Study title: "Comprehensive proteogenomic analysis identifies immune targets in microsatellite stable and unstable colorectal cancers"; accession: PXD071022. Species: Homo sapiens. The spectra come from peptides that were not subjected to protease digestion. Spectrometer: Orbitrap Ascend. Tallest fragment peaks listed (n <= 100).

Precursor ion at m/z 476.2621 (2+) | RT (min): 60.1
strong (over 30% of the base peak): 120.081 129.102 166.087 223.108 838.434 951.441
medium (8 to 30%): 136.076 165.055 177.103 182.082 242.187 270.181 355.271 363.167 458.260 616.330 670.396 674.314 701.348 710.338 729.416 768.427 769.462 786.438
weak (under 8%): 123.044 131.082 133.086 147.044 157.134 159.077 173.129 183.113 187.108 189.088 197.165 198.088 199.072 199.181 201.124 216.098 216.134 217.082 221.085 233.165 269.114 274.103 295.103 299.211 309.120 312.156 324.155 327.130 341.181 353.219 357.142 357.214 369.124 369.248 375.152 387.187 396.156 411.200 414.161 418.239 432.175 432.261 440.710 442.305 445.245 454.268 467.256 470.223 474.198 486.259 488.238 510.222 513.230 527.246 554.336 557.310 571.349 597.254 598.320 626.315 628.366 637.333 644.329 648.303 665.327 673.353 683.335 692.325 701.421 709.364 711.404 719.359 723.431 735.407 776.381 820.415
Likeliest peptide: IKISEGTGF - 99%
PTMs: none; Formula: C43H70N10O14; Explained intensity: 51%; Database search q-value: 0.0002; Source protein: Probable ATP-dependent RNA helicase DDX52 (DDX52, Q9Y2R4); Taxon: Homo sapiens; Precursor neutral mass: 950.510 Da
Fragment ions: y1 at 166.087, y2 at 223.108, y3 at 324.155, y5 at 510.222, y6 at 597.254, y7 at 710.338, y8 at 838.434, b2 at 242.187, b3 at 355.271, b4 at 442.305, b5 at 571.349, b6 at 628.366, b7 at 729.416, b8 at 786.438, y4-H2O at 363.167, y7-H2O at 692.325, y8-H2O at 820.415, b7-H2O at 711.404, b8-H2O at 768.427, a7 at 701.421, precursor-H2O(2+) at 467.256, internal GT-CO at 131.082, internal GT at 159.077, internal IS-CO at 173.129, internal IS-H2O at 183.113, internal SE-CO at 189.088, internal GTG-H2O at 198.088, internal SE-H2O at 199.072, internal IS at 201.124, internal GTG at 216.098, internal SE at 217.082, internal SEG at 274.103, internal SEGT at 375.152, internal ISEG at 387.187, internal KISE at 458.260, imm(F) at 120.081